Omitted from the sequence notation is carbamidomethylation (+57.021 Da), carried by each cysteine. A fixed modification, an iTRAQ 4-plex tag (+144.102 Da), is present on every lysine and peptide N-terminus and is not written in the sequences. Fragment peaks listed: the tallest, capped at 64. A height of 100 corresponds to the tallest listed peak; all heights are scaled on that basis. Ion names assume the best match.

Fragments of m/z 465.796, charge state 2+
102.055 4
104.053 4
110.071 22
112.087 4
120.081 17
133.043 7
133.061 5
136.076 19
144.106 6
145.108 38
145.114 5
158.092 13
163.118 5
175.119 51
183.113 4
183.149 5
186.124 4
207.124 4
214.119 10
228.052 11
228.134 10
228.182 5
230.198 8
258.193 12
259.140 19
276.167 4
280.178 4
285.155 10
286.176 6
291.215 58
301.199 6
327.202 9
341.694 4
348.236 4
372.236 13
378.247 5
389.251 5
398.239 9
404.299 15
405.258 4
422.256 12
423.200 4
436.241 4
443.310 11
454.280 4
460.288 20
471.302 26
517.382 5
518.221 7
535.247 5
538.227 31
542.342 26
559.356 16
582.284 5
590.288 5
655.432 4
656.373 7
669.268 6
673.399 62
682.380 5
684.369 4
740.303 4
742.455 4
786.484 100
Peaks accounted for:
- y(1) +R, 175.12
- y(2) +T, 276.17
- y(3) +L, 389.25
- y(4) +A, 460.29
- y(5) +V, 559.36
- y(5)(2+), 280.18
- y(6) +N, 673.40
- b(1) +L, 258.19
- b(2) +N, 372.24
- b(3) +V, 471.30
- b(4) +A, 542.34
- b(5) +L, 655.43
- y(1)-NH3, 158.09
- y(2)-NH3, 259.14
- y(6)-NH3, 656.37
- b(3)-NH3, 454.28
- a(1), 230.20
- a(3), 443.31
- int(NVA), 285.16
- int(ALT), 286.18
- int(NVAL), 398.24
- R-NH3 immonium, 112.09
- cleaved tag, 145.11
Sequence: LNVALTR
Confidence: very strong, 99%
Other candidates: none close
Chemical formula: C38[13C]3H75N12[15N]O11 | Explained intensity: 45% | Bonds covered: 6 of 6 | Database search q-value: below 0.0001 | Order not fixed by the main ion series: none

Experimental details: The sample under study is from Mus musculus. Proteolysis was carried out with trypsin. MS used: Q Exactive.